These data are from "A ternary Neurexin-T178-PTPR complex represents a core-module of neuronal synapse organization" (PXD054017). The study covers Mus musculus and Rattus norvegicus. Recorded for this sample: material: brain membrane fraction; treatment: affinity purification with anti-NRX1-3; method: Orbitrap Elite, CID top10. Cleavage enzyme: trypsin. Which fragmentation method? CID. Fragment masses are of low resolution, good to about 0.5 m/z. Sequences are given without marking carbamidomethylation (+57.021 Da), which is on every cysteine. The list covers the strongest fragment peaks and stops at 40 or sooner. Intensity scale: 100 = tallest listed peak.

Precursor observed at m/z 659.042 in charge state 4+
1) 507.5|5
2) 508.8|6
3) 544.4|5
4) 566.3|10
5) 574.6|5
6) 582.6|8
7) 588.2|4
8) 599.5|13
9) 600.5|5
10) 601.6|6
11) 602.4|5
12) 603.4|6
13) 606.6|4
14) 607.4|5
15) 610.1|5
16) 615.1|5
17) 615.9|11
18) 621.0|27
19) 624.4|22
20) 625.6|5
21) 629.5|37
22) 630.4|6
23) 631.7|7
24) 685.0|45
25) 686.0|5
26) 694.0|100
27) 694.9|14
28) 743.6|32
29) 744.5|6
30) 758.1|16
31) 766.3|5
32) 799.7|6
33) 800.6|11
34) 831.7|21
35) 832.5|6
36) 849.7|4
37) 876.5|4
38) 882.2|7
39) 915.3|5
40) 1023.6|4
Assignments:
y(7)	766.3
y(12)++	629.5
y(13)++ +E	694.0
y(14)++ +V	743.6
b(11)++	624.4
y(13)-H2O++	685.0
y(15)++ or b(15)-H2O++	800.6
Assignment: GKDCSQEDNNVEGLAHLMMGDQGK
ID confidence: probable
Alternative assignments: none
Modified residues: only the fixed ones | Formula: C104H169N33O41S3 | Monoisotopic mass: 2632.1316 Da | Intensity explained: 50% | Precursor neutral mass: 2632.139 Da